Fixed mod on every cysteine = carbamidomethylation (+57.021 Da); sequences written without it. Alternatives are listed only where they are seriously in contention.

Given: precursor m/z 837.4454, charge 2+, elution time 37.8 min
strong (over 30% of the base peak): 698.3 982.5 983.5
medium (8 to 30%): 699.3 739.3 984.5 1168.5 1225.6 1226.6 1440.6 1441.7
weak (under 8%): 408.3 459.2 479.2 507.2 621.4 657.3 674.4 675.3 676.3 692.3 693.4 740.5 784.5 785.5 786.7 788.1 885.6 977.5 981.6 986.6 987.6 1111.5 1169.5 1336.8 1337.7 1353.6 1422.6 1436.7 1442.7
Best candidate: TK[Label:2H(4)]SQGGEPTYNVAVGR[Label:13C(6)] - 99%
Modified residues: a SILAC label on K2 and a heavy SILAC label on R16; Chemical formula: C64[13C]6H110[2H]4N22O25; Monoisotopic mass: 1672.8778 Da; Error: -0.9 ppm; Bonds covered: 13 of 15; Protein's organism: Homo sapiens; Neutral mass: 1672.876 Da
Peak labels: 408.3 y4 | 507.2 y5 | 621.4 y6 | 674.4 b7-H2O | 675.3 b7-NH3 | 676.3 b7-NH3 isotope | 692.3 b7 | 784.5 y7 | 785.5 y7 isotope | 885.6 y8 | 982.5 y9 | 983.5 y9 isotope | 1111.5 y10 | 1168.5 y11 | 1169.5 y11 isotope | 1225.6 y12 | 1226.6 y12 isotope | 1336.8 y13-NH3 | 1337.7 b13 | 1353.6 y13 | 1436.7 b14 | 1440.6 y14 | 1441.7 y14 isotope

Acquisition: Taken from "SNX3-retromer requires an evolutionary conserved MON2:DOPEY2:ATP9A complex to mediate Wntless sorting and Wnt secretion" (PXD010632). Species: Homo sapiens. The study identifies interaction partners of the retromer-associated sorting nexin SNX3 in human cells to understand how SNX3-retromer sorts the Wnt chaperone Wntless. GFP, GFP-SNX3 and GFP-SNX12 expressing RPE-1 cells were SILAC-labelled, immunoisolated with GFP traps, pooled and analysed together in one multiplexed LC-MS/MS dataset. Conditions of this sample: strain: RPE-1; material: cell lysate; extract: GFP nanotrap immunoprecipitation; silac channels: GFP (light), GFP-SNX3 (medium), GFP-SNX12 (heavy). Enzyme: trypsin. Instrument used: LTQ Orbitrap Velos. Fragmentation used: CID. Fragments were measured at unit resolution, so match them within 0.5 m/z.